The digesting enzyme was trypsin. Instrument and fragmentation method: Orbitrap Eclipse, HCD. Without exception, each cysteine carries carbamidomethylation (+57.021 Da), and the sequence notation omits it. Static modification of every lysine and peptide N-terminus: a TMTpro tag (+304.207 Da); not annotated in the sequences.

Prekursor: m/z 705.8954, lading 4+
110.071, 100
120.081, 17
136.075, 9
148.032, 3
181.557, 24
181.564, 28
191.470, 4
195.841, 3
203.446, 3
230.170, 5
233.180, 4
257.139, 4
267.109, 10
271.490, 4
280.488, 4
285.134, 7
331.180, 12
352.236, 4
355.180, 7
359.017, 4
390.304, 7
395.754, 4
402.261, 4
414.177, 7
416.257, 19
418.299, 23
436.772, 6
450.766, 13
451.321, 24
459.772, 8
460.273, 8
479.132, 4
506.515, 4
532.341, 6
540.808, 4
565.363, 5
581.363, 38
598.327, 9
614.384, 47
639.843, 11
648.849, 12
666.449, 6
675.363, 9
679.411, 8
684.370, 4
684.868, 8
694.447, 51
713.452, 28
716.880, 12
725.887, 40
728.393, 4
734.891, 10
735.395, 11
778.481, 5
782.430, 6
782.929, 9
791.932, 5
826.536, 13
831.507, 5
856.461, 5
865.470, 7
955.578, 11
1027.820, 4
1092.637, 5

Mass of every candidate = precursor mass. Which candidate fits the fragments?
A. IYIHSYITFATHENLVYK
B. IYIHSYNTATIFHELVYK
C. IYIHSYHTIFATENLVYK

B, that is, IYIHSYNTATIFHELVYK. b and y ions matched to peaks: 10 for A, 16 for B and 10 for C.

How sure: 99%
Assigned peaks: 451.321 y1, 614.384 y2, 713.452 y3, 826.536 y4, 955.578 y5, 1092.637 y6, 418.299 b1, 581.363 b2, 694.447 b3, 831.507 b4, 416.257 b4²⁺, 459.772 b5²⁺, 598.327 b7²⁺, 648.849 b8²⁺, 684.370 b9²⁺, 734.891 b10²⁺, 450.766 b5-H2O²⁺, 639.843 b8-H2O²⁺, 675.363 b9-H2O²⁺, 725.887 b10-H2O²⁺, 782.430 b11-H2O²⁺, 856.461 b12-NH3²⁺, 390.304 a1, 666.449 a3, 257.139 int(FH-CO), 267.109 int(HE), 285.134 int(FH), 414.177 int(FHE), 110.071 imm. H, 120.081 imm. F, 136.075 imm. Y, 460.273 b5²⁺ 13C, 735.395 b10²⁺ 13C, 782.929 b11-H2O²⁺ 13C